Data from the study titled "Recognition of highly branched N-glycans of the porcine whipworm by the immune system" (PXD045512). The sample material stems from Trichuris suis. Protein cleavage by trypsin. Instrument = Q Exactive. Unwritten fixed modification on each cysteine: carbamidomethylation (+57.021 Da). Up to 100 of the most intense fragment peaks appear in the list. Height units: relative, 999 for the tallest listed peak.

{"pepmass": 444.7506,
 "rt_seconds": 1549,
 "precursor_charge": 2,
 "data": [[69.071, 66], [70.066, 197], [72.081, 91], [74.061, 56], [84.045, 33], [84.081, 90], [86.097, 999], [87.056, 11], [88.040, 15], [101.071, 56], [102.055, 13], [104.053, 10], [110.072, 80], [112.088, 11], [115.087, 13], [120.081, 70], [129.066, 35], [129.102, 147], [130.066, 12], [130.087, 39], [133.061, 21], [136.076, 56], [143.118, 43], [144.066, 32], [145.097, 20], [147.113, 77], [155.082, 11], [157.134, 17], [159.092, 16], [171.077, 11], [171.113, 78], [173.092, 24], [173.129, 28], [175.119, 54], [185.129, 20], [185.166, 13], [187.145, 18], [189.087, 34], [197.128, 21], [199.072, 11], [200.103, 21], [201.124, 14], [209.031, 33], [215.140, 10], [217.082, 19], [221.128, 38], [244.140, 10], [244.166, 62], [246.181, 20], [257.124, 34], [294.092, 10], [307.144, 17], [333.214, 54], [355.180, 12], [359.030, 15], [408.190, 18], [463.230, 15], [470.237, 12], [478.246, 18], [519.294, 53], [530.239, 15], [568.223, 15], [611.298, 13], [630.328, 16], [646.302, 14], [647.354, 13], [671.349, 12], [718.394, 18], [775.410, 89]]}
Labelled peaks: 147.113 y1 +K, 246.181 y2 +V, 333.214 y3 +S, 519.294 y4 +W, 647.354 y5 +Q, 718.394 y6 +A, 775.410 y7 +G, 171.113 b2 +IG, 129.102 y1-H2O, 130.087 y1-NH3, 630.328 y5-NH3, 143.118 a2, 129.066 int GA, 200.103 int AQ, 257.124 int GAQ, 72.081 imm. V, 84.045 imm. Q-NH3, 84.081 imm. K-NH3, 86.097 imm. L/I, 101.071 imm. Q, 159.092 imm. W
Best match: IGAQWSVK - 99%
Mods: none
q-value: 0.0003
From protein: Globin domain-containing protein (M513_08748, A0A085N7E6)
Protein positions: 115-122
Species: Trichuris suis
Precursor neutral mass: 887.487 Da
Order taken from the database: none